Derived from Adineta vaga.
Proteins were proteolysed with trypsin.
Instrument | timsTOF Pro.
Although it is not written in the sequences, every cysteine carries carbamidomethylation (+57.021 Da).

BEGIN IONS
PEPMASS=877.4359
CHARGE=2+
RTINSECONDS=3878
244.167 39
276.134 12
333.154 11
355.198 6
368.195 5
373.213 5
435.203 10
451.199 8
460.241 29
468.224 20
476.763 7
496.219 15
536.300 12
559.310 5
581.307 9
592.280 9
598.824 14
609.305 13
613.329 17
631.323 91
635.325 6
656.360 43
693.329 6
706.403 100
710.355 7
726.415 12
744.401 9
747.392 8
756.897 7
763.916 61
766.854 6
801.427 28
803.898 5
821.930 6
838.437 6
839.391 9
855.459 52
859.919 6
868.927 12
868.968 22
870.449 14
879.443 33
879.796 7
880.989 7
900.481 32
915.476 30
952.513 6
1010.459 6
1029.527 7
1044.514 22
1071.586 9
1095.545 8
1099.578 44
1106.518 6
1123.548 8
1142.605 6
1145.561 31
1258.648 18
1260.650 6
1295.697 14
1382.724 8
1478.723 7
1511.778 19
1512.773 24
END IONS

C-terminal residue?
Residue: arginine (R).

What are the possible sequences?
1. FQGYLTENGIPVMER (confidence 0.99)

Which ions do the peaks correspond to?
y3 (435.203) | y5 (631.323) | y6 (744.401) | y7 (801.427) | y8 (915.476) | y9 (1044.514) | y10 (1145.561) | y11 (1258.648) | y13 (1478.723) | y14++ (803.898) | b2 (276.134) | b3 (333.154) | b4 (496.219) | b5 (609.305) | b6 (710.355) | b7 (839.391) | b9 (1010.459) | b10 (1123.548) | b5-NH3 (592.280) | b6-NH3 (693.329) | b10-NH3 (1106.518) | a4 (468.224) | a5 (581.307) | a10 (1095.545) | precursor-NH3++ (868.927)
Looks chimeric with: IDDLRLEPFPVSEPK (2+), giving y2 (244.167) | y4 (460.241) | y5 (559.310) | b5 (613.329) | y6 (656.360) | b6 (726.415) | b7 (855.459) | y8 (900.481) | b8 (952.513) | y9 (1029.527) | b9 (1099.578) | y10 (1142.605) | b11 (1295.697) | b12 (1382.724) | b13 (1511.778)